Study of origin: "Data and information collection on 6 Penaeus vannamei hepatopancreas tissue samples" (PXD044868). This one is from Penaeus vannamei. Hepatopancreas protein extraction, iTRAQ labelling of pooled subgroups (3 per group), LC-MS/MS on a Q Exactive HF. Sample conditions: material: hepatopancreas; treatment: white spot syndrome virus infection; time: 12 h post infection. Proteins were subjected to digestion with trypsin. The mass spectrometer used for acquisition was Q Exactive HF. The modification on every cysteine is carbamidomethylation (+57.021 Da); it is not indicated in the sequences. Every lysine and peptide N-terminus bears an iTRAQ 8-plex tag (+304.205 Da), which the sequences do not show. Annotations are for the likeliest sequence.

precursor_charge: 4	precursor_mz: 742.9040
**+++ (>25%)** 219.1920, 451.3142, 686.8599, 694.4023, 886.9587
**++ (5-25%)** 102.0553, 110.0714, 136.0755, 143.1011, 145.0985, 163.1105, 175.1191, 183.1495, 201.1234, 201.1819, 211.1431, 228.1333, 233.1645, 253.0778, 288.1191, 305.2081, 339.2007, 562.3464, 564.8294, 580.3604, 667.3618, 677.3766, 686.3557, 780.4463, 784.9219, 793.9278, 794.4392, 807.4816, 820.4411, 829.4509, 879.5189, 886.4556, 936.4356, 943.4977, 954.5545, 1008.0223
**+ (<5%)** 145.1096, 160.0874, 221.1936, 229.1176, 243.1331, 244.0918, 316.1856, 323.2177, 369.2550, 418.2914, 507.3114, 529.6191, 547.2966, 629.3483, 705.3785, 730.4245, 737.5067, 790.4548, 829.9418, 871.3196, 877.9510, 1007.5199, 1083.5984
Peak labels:
451.31 y1
580.36 y2
694.40 y3
807.48 y4
954.55 y5
1083.60 y6
737.51 b1
369.26 b1++
507.31 b3++
564.83 b4++
629.35 b5++
686.86 b6++
793.93 b8++
829.45 b9++
886.96 b10++
943.50 b11++
1008.02 b12++
562.35 y2-H2O
677.38 y3-NH3
790.45 y4-NH3
784.92 b8-H2O++
820.44 b9-H2O++
877.95 b10-H2O++
201.12 int(DI-CO)
228.13 int(LN)
229.12 int(DI)
243.13 int(IE)
244.09 int(NE)
288.12 int(TAD)
102.06 immonium E
Peptide candidates:
#1 KFEDEDITADIEFLNEK: 99%
Modified residues: only the fixed ones
Bond coverage: 14 of 16
Source protein: Vacuolar-H-ATPase H (C7M84_003171, A0A3R7MBC1)
Position in protein: 129-145
Organism: Penaeus vannamei